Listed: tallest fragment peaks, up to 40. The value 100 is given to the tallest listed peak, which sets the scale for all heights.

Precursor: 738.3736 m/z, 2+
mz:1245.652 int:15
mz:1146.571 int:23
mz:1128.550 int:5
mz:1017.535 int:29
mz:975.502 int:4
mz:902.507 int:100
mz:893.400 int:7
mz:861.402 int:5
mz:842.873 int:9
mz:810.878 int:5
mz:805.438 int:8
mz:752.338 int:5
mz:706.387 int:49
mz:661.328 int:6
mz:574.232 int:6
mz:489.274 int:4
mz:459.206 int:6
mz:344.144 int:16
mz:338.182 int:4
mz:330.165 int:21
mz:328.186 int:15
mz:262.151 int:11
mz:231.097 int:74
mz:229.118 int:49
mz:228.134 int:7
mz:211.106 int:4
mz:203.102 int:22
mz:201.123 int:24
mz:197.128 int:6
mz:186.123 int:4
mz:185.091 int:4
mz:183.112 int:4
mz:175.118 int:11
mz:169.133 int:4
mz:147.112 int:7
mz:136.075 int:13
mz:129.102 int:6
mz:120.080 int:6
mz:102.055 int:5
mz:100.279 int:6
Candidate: TEVEDPVPTGLYR - very strong
Elemental formula: C65H102N16O23
Precursor mass error: +1.5 ppm
Explained intensity: 80%
Cleavages seen: 7 of 12
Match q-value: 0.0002
Interpreted peaks: y1 (175.118), y2 (338.182), y6 (706.387), y8 (902.507), y9 (1017.535), y10 (1146.571), y11 (1245.652), b2 (231.097), b3 (330.165), b4 (459.206), b5 (574.232), b7-H2O (752.338), a2 (203.102), internal PV-CO (169.133), internal PV (197.128), internal EV-CO (201.123), internal EV-H2O (211.106), internal EV (229.118), internal VED (344.144), imm E (102.055), imm Y (136.075)

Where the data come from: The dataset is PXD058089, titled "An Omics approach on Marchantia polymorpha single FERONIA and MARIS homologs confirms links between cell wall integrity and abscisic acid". Source species: Marchantia polymorpha. Sample conditions: run type: fraction series; material: thallus with rhizoids; pooled conditions: Tak-1, Tak-2, Mpfer-1, Mpmri-1; extract: strong cation exchange fractionation; fraction: SCX fraction 5. Enzyme used for proteolysis: trypsin. Fragmentation was carried out by HCD, with Q Exactive Plus as the instrument.